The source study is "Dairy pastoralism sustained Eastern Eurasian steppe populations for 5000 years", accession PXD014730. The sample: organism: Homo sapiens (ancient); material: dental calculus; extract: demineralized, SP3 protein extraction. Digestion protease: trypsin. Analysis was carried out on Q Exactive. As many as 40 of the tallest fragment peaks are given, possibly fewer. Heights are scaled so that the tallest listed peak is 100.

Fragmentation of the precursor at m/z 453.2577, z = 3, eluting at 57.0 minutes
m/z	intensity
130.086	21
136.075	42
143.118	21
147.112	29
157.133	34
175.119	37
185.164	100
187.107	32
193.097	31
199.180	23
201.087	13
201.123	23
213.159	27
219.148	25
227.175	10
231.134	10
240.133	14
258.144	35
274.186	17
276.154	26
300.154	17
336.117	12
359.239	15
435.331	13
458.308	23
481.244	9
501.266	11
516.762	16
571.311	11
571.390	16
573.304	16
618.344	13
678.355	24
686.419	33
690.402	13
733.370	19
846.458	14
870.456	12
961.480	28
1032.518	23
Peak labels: y1-NH3 130.086; y1 147.112; a2 185.164; b2 213.159; y2-H2O 258.144; y2 276.154; int. LAD 300.154; y8++ 481.244; y9++ 516.762; y10++ 573.304; y5 618.344; y6 733.370; y7 846.458; y8 961.480; y9 1032.518
Best hit: LVLADLDKVDQ[+0.9840]K
Est. probability: 0.99
Mods: deamidation on Q11; Chemical formula: C60H104N14O21; Share of listed intensity explained: 43%; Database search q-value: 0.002